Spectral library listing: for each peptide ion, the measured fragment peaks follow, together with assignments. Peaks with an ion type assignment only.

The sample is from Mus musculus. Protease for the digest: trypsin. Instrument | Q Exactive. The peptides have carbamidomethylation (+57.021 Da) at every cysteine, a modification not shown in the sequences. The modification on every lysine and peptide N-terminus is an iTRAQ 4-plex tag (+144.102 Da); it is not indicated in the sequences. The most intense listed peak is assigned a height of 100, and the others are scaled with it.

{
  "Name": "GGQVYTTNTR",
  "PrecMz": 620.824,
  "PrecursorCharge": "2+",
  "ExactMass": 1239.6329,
  "mz_array": [136.08,145.11,158.09,174.13,175.12,202.13,216.10,231.16,259.14,259.15,276.17,359.22,373.18,387.21,458.28,486.28,491.26,592.30,612.31,649.34,755.37,854.44,1039.52],
  "intensity_array": [19,26,16,18,52,15,8,7,9,17,7,36,12,100,20,46,11,17,7,12,37,20,17],
  "label": ["imm(Y)","tag ion","y1-NH3","a1","y1","b1","int(TN)","a2","y2-NH3","b2","y2","a3","y3-NH3","b3","a4","b4","y4","y5","precursor-NH3(2+)","b5","y6","y7","y9"]
}
Match probability: 99%

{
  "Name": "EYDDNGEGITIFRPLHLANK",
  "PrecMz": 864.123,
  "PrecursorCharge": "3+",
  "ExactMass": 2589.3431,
  "mz_array": [110.07,120.08,136.08,145.11,223.16,246.16,251.15,274.15,291.21,348.20,388.23,405.26,437.21,476.30,552.24,589.38,667.27,726.44,781.31,812.50,838.34,936.58,962.55,967.38,1020.06,1024.40,1075.65,1239.74,1453.88],
  "intensity_array": [39,11,18,72,10,69,15,100,72,15,23,66,32,85,71,48,66,28,19,16,22,48,16,18,12,31,11,13,19],
  "label": ["imm(H)","imm(F)","imm(Y)","tag ion","int(LH-CO)","a1","int(LH)","b1","y1","int(PLH)","y2-NH3","y2","b2","y3","b3","y4","b4","y5","b5","y13(2+)","b6","y7","y16(2+)","b7","y17(2+)","b8","y8-NH3","y9","y11"]
}
Match probability: 99%

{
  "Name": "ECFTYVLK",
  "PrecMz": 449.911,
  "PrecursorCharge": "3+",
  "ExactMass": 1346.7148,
  "mz_array": [120.08,136.08,145.11,246.16,274.15,291.21,404.30,406.19,434.18,503.37,553.26,581.25,664.29,666.43,682.30],
  "intensity_array": [25,57,16,5,10,100,58,4,21,17,9,15,37,4,10],
  "label": ["imm(F)","imm(Y)","tag ion","a1","b1","y1","y2","a2","b2","y3","a3","b3","b4-H2O","y4","b4"]
}
Match probability: 99%